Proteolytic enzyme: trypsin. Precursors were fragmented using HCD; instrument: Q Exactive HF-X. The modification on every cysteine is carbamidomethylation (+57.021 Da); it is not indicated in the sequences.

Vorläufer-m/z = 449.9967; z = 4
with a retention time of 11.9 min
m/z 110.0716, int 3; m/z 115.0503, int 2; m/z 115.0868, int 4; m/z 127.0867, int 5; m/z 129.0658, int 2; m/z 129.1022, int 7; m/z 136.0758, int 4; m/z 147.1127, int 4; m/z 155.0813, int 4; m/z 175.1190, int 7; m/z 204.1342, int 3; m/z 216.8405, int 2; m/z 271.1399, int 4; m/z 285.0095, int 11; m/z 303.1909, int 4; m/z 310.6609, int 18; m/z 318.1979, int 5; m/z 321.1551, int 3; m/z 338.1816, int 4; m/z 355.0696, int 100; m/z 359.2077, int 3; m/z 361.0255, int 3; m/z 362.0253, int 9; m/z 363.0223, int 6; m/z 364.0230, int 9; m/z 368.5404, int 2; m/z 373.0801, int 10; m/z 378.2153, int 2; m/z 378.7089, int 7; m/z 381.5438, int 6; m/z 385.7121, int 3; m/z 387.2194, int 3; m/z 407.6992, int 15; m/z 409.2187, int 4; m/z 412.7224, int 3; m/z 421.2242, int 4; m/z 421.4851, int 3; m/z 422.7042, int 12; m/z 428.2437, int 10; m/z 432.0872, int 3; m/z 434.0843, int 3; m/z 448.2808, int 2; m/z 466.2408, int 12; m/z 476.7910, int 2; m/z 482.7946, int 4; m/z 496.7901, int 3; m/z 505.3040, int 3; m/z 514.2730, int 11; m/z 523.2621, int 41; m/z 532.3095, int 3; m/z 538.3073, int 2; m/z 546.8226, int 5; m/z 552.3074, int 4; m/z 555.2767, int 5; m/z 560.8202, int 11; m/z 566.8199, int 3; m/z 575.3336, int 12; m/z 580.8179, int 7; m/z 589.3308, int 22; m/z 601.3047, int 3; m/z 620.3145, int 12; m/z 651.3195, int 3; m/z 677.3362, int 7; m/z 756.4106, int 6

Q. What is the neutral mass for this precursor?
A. It comes to 1795.958 Da, via (m/z − 1.00728) × 4.

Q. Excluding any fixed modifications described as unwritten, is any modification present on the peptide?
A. Yes, namely a diglycine remnant of ubiquitin on K7.

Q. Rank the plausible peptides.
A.
  RPTRPAK(gg)AQGPGGAYR (prob. 0.99)

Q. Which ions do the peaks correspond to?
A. immonium Y = 136.08, y1 = 175.12, y6^2 = 310.66, y2-NH3 = 321.16, y2 = 338.18, y3 = 409.22, y4 = 466.24, b8^2 = 496.79, y5 = 523.26, b9-NH3^2 = 552.31, b9^2 = 560.82, b10-NH3^2 = 580.82, b10^2 = 589.33, y6 = 620.31, y7 = 677.34